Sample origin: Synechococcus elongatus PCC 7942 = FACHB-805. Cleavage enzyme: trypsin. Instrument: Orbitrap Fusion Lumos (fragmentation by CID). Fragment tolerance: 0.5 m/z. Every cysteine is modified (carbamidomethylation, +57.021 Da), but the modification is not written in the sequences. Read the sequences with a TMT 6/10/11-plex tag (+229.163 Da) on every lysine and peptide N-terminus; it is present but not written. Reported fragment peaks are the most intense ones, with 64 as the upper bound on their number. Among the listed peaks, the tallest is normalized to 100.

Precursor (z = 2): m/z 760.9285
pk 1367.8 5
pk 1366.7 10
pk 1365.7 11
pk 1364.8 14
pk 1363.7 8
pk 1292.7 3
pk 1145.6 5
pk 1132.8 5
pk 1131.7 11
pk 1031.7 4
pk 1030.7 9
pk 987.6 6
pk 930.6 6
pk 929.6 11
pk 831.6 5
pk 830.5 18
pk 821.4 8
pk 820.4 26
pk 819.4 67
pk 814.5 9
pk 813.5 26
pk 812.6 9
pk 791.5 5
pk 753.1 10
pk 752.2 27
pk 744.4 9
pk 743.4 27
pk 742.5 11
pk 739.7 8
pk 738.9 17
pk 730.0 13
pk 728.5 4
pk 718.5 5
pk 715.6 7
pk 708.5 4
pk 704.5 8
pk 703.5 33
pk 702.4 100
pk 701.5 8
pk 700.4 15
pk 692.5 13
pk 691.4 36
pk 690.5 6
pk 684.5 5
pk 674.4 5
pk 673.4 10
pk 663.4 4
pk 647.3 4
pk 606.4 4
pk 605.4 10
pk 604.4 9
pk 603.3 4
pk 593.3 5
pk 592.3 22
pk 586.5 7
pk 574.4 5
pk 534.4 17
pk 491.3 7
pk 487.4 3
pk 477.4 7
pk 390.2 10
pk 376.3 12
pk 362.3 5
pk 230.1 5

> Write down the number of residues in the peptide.
Peptide length = 10 residues.

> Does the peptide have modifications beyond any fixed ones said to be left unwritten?
No.

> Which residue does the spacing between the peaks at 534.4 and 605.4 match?
The spacing comes out at 71.0. That corresponds to alanine (A), residue mass 71.0.

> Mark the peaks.
376.3 is y1 | 477.4 is y2 | 534.4 is y3 | 605.4 is y4 | 702.4 is y5 | 830.5 is y6 | 929.6 is y7 | 1030.7 is y8 | 1131.7 is y9 | 390.2 is b1 | 491.3 is b2 | 592.3 is b3 | 691.4 is b4 | 819.4 is b5 | 987.6 is b7 | 1145.6 is b9 | 684.5 is y5-H2O | 812.6 is y6-H2O | 813.5 is y6-NH3 | 574.4 is b3-H2O | 673.4 is b4-H2O | 362.3 is a1 | 663.4 is a4 | 791.5 is a5 | 752.2 is p-H2O^2 | 593.3 is b3+i | 606.4 is y4+i | 692.5 is b4+i | 703.5 is y5+i | 814.5 is y6-NH3+i | 820.4 is b5+i | 831.6 is y6+i | 930.6 is y7+i | 1031.7 is y8+i | 1132.8 is y9+i

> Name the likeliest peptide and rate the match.
CTTVQPAGTK (confidence 99%)